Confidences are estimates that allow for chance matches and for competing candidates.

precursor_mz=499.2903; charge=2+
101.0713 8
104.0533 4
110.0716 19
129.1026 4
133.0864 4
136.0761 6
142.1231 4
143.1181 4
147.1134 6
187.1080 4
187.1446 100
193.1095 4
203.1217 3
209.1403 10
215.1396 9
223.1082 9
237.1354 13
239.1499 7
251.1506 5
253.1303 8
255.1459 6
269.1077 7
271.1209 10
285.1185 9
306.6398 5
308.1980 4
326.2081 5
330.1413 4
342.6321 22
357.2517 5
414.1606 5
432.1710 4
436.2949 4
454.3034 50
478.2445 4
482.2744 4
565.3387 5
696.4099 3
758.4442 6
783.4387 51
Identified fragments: 147.11 = y1; 357.25 = y3; 454.30 = y4; 696.41 = y6; 783.44 = y7; 215.14 = b2; 129.10 = y1-18; 436.29 = y4-18; 565.34 = y5-17; 187.14 = a2; 308.20 = internal-PPL; 330.14 = internal-SNQ; 101.07 = Imm-Q
First choice: TISNQPPLK (very strong, 99%)
Modified residues: none
Molecular formula: C44H76N12O14
Calculated mass: 996.5604 Da
Matched intensity: 57%
Cleavages seen: 5 of 8
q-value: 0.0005
Order not shown by the fragments: T1-I2, N4-Q5, P7-L8

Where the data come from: The sample was obtained from Arabidopsis thaliana. Digested with trypsin. Instrument used: Q Exactive. Fragmentation used: HCD.